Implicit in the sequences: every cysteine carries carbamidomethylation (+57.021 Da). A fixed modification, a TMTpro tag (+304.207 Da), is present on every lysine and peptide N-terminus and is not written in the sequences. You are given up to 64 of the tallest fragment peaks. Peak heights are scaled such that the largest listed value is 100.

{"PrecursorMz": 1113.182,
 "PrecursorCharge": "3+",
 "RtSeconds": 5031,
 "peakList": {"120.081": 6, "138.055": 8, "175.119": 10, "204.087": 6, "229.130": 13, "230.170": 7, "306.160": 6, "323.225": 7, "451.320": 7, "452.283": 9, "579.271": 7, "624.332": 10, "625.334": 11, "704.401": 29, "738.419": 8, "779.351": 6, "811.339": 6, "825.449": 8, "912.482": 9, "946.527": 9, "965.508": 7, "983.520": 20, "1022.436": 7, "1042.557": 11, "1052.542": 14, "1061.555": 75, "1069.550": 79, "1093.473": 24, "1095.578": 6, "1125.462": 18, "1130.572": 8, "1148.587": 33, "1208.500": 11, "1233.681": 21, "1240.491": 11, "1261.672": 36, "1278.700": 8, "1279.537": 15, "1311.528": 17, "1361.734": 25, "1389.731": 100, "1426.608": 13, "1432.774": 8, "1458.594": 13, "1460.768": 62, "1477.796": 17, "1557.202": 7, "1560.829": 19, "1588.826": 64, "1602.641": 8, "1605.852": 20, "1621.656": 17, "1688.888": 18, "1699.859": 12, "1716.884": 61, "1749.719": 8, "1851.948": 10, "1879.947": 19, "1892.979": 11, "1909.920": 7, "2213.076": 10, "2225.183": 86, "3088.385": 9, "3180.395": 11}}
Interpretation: unidentified

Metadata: Organism: Rattus norvegicus. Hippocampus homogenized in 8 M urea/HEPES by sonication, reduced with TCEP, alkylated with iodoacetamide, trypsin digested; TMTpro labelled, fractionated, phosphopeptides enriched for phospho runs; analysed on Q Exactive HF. Experimental condition: material: hippocampus; time: young adult (8 weeks old at start); tmt mix: ethanol gavage and water gavage rats; fraction: 13. Proteins were cut into peptides with trypsin. Which instrument? Q Exactive HF.